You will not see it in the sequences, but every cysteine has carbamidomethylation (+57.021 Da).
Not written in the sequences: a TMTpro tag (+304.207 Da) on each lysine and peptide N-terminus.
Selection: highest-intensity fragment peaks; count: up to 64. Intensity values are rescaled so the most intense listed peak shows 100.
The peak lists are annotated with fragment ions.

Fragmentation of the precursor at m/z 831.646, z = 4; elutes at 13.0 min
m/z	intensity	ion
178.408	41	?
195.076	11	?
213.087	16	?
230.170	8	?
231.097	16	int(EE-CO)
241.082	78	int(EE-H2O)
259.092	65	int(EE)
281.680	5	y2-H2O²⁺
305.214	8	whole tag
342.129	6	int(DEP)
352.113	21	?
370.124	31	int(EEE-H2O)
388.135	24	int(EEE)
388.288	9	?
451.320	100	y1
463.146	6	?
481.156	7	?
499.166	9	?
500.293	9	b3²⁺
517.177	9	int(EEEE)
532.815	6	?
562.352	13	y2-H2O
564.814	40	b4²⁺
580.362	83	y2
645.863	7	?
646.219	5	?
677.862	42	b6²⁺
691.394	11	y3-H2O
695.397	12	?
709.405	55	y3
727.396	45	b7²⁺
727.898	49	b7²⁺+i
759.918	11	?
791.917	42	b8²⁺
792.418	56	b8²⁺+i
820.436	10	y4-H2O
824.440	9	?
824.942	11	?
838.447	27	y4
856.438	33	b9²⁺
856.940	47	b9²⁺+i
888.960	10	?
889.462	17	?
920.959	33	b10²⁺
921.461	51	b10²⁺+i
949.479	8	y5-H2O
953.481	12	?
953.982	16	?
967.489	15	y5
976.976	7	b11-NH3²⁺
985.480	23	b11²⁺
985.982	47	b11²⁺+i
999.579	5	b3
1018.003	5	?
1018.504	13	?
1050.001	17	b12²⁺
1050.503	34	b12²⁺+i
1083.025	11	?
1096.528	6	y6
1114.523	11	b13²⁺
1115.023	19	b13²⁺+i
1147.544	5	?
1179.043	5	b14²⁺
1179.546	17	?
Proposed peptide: M(ox)KDEPEVEEEEEEEEEEEK - 99%
Molecular formula: C120[13C]21H222N24[15N]6O58S
Monoisotopic mass: 3322.5592 Da
Cleavages seen: 15 of 18
From protein: Kanadaptin (SLC4A1AP, Q9BWU0)
Location: 587-605
Observed mass: 3322.555 Da
Order taken from the database: M1-D3, P5-E6

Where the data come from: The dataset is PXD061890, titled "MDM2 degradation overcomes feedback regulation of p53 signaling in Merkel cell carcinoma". The specimen is from Homo sapiens. Proteins were cut into peptides with trypsin. Note that the data were acquired on Orbitrap Fusion Lumos with HCD fragmentation.